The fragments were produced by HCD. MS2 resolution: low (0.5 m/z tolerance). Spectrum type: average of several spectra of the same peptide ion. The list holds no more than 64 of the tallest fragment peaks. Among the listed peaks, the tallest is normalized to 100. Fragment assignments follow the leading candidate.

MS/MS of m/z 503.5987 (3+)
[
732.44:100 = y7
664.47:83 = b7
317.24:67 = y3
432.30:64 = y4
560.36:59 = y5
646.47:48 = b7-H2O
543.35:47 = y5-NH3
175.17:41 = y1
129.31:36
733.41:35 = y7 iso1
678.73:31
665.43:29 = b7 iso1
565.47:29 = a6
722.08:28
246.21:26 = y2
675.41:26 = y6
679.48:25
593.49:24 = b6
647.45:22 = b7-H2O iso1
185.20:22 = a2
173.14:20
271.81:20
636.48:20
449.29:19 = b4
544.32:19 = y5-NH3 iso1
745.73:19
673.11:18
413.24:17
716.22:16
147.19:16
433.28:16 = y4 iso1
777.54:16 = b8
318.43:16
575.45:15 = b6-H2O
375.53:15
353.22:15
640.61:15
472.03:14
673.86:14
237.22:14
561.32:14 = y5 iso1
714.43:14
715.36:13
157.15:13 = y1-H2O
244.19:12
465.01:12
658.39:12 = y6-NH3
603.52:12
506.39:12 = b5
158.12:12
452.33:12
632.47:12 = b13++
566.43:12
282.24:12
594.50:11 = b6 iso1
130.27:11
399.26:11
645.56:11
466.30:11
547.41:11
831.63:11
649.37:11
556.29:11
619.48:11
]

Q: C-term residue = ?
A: R = arginine.

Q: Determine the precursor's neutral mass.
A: Taking the proton mass 1.00728 off the m/z and then multiplying by 3 gives 1507.774 Da.

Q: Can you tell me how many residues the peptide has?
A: Residues: 15.

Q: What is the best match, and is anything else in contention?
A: VLVHGSAIGDQDAAR
Posterior probability: 99%

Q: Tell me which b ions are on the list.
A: b4, b5, b6, b7, b8 and b13.

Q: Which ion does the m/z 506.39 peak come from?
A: The signal at m/z 506.39 corresponds to b5, namely the first 5 residues (VLVHG), charge 1+.